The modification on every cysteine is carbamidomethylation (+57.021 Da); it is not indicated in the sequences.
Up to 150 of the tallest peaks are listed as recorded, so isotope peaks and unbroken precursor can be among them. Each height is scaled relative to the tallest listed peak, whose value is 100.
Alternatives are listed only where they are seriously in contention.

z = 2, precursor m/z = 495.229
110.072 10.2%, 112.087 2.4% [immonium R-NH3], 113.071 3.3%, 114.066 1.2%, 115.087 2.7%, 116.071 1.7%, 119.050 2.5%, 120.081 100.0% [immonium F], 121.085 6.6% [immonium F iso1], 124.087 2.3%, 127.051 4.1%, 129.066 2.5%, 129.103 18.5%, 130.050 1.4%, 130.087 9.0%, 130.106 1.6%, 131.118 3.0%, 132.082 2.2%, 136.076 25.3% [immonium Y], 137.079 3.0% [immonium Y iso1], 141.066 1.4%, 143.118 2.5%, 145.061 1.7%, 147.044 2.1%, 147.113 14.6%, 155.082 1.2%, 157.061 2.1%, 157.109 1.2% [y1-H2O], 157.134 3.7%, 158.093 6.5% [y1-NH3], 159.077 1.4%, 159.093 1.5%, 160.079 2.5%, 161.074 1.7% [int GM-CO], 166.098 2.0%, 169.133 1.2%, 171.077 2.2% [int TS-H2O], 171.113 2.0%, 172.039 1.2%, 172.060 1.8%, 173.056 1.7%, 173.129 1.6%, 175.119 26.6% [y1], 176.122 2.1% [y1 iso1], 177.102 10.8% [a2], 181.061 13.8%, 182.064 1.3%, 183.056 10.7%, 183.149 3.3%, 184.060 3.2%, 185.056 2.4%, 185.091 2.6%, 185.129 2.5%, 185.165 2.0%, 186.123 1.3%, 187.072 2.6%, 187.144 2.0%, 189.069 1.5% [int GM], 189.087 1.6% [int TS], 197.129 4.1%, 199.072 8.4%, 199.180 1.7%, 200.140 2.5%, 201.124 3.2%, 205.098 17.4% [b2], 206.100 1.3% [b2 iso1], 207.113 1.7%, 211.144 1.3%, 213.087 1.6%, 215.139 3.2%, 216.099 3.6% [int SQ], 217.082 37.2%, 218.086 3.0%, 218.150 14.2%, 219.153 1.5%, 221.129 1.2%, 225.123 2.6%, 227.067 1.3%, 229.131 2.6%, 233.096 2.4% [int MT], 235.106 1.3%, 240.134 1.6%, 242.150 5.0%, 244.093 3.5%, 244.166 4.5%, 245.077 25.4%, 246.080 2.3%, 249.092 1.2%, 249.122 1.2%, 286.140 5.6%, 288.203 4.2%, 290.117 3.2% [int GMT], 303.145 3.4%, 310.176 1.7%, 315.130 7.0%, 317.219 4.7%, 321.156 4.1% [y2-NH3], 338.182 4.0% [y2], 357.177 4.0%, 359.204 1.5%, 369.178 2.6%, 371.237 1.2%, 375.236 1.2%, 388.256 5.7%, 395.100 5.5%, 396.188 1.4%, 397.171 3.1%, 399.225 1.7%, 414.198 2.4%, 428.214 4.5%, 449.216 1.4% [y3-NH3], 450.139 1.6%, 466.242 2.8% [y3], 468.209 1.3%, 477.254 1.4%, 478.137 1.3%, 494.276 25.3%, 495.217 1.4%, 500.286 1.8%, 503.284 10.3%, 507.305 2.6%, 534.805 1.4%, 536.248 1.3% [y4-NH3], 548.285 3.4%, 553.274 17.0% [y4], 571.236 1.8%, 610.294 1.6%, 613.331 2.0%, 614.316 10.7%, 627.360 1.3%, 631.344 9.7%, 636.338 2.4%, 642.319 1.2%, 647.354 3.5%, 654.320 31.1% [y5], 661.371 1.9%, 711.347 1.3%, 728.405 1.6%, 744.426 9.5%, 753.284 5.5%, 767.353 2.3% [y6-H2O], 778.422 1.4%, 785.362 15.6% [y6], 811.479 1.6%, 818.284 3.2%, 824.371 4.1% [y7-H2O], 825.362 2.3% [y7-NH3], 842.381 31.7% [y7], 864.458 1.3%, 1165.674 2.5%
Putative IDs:
  FGMTSQYR	99%
Elemental formula: C43H64N12O13S; Monoisotopic mass: 988.4437 Da; Matched intensity: 42%; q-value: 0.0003; Neutral mass: 988.443 Da

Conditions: The study covers Spodoptera frugiperda and Trichoplusia ni. Sample conditions: strain: Sf21; material: cells; extract: tryptic peptides, high pH reversed-phase prefractionated; method: MaxQuant Andromeda peak list, HCD FTMS. Proteins were subjected to digestion with trypsin. Fragment m/z values are singly charged equivalents where a charge could be assigned, and as recorded otherwise.